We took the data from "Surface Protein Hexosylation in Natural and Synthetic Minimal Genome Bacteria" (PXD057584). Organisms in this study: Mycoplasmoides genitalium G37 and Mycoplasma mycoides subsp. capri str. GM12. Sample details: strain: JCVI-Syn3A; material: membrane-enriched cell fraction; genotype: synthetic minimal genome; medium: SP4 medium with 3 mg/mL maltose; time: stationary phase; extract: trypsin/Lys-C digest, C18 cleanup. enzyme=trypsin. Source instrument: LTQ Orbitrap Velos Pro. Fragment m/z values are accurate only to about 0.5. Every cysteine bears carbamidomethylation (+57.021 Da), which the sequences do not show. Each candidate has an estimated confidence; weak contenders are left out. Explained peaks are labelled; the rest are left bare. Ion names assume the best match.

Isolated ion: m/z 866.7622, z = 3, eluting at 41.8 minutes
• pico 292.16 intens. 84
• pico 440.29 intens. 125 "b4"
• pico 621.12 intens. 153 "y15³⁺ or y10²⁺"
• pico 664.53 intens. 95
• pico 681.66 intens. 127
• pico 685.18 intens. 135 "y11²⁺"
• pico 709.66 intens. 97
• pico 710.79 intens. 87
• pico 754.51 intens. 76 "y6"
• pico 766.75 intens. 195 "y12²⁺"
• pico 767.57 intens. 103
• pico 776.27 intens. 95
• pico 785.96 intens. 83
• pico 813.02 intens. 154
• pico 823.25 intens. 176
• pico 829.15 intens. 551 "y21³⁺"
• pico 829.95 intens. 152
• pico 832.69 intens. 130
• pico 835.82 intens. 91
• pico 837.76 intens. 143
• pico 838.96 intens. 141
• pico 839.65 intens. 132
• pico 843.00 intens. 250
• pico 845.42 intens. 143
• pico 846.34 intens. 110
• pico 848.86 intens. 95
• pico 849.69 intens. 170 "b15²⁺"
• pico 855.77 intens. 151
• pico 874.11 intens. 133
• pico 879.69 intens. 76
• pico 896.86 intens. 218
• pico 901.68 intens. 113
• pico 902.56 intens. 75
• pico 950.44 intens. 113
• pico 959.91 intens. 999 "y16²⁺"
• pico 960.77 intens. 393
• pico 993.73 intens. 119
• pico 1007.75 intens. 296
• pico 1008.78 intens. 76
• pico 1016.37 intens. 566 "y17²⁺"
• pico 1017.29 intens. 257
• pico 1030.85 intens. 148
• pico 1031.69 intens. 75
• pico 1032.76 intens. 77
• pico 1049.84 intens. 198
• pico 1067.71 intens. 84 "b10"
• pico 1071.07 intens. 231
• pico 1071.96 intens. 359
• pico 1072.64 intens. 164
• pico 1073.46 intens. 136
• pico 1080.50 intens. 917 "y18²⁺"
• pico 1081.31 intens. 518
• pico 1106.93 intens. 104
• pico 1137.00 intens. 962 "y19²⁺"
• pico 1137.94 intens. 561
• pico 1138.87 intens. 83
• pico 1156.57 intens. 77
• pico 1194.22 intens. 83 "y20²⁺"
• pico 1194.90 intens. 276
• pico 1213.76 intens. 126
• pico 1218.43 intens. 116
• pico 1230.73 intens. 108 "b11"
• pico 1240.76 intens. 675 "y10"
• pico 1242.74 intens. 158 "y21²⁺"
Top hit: NPDIQIGDTIYKPIEFSEEFSR - high, 99%
Formula: C117H176N28O39 | Mass error: -0.1 ppm | Matched intensity: 43% | Backbone bonds with an ion: 11 of 21 | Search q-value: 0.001 | Observed mass: 2597.265 Da